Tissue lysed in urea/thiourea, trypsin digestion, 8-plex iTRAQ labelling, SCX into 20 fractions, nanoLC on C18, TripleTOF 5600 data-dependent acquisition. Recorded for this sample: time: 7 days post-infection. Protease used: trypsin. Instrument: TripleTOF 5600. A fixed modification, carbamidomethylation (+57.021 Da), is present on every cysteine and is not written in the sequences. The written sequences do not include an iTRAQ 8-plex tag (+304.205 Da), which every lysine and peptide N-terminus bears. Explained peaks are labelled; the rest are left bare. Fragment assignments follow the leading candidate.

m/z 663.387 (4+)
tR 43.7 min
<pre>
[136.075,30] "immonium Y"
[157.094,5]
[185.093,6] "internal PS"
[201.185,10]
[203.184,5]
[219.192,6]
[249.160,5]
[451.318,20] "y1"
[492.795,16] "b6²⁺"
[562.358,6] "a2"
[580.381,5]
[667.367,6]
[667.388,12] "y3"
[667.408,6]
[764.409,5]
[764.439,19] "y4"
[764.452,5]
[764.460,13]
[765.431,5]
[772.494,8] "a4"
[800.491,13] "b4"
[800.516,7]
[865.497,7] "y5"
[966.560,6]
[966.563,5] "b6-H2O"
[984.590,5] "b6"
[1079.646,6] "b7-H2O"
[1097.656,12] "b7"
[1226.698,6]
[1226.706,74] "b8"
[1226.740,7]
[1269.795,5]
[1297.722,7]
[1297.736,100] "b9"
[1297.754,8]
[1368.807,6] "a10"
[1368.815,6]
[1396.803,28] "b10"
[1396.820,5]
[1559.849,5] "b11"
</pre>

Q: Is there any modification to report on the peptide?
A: No, there is none to report.

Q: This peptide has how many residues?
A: The peptide is 18 residues long.

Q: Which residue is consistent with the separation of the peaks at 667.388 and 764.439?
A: The gap is 97.051, which matches proline (P), residue mass 97.053.

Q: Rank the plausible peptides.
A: REPLPSLEAVYLITPSEK
Assignment confidence: 99%
Could also be: -

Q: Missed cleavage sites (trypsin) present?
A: 1 left uncut: after R1.